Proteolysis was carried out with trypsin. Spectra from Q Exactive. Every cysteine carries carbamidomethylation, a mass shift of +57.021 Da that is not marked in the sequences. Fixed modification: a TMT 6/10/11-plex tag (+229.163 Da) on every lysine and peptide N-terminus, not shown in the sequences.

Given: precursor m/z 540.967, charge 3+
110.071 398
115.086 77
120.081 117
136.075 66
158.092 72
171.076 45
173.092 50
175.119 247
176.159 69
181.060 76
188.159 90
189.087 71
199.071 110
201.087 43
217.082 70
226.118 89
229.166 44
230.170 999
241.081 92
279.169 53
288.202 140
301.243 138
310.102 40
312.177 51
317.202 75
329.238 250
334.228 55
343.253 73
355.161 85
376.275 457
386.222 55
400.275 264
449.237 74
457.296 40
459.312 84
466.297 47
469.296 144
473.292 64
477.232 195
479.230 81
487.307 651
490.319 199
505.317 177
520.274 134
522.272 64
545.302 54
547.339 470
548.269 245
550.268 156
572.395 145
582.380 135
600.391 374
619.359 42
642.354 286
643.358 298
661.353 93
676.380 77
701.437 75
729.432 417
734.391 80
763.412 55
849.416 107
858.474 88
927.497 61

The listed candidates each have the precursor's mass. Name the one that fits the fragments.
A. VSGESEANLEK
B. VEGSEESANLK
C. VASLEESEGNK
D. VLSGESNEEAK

(C)
Matching b and y ions: 4 for A, 2 for B, 11 for C and 2 for D.

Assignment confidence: almost certain, 99%
Marked peaks:
189.087: internal-ES-CO
199.071: internal-ES-H2O
217.082: internal-ES
230.170: cleaved tag
301.243: a1
329.238: b1
376.275: y1
400.275: b2
459.312: a3
469.296: b3-H2O
473.292: y2-NH3
487.307: b3
490.319: y2
547.339: y3
572.395: a4
582.380: b4-H2O
600.391: b4
676.380: y4
701.437: a5
729.432: b5
763.412: y5
858.474: b6
927.497: b7-H2O
Another precursor seems to contribute: SCALAEDPQELR, charge 3, m/z 539.94; its peaks: y1 175.119, y2 288.202, b2 477.232, y4 545.302, b3 548.269, y5 642.354, b4 661.353